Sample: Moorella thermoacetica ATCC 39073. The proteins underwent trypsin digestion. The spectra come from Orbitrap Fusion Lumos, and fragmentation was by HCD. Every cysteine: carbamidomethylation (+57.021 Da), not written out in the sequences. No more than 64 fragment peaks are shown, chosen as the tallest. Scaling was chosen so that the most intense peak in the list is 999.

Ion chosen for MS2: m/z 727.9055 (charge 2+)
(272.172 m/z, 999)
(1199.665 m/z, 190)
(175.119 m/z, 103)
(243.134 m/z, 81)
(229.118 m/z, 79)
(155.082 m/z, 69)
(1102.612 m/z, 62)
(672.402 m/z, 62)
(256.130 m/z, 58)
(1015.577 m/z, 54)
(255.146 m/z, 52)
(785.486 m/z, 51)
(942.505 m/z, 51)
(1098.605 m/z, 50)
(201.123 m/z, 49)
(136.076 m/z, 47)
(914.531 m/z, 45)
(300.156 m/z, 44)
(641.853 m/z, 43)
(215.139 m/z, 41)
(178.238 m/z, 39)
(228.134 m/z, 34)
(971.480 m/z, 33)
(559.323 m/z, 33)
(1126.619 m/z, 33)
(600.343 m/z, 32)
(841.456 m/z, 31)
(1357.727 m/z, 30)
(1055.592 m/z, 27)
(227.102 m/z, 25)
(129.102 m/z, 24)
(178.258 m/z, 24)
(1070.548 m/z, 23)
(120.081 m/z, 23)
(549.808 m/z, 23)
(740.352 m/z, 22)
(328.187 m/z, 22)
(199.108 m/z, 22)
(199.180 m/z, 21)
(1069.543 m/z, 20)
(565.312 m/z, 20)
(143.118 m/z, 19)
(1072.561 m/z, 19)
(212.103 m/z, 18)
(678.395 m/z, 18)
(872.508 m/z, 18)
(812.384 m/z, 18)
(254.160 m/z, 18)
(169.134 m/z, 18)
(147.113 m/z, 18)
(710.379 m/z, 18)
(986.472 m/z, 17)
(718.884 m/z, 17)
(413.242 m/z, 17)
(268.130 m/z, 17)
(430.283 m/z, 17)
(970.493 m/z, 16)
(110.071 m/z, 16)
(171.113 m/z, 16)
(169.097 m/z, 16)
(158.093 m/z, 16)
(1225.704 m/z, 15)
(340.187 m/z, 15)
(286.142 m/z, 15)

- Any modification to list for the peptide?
  Negative.

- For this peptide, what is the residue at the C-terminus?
  Residue: arginine (R).

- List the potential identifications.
  1) PGTPSTEIIEALAR [90%]

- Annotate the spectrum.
  175.119 (y1); 430.283 (y4); 559.323 (y5); 672.402 (y6); 785.486 (y7); 914.531 (y8); 1015.577 (y9); 1102.612 (y10); 1199.665 (y11); 600.343 (y11^2); 1357.727 (y13); 155.082 (b2); 256.130 (b3); 158.093 (y1-NH3); 641.853 (y12-H2O^2); 228.134 (a3); 718.884 (prec-H2O^2); 268.130 (int. TPS-H2O); 286.142 (int. TPS)

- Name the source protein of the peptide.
  Indolepyruvate oxidoreductase subunit IorA (Moth_2277, Q2RG75), residues 42 to 55 (not unique: other genes encoding it, 2).

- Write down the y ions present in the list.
  y1, y4, y5, y6, y7, y8, y9, y10, y11 and y13.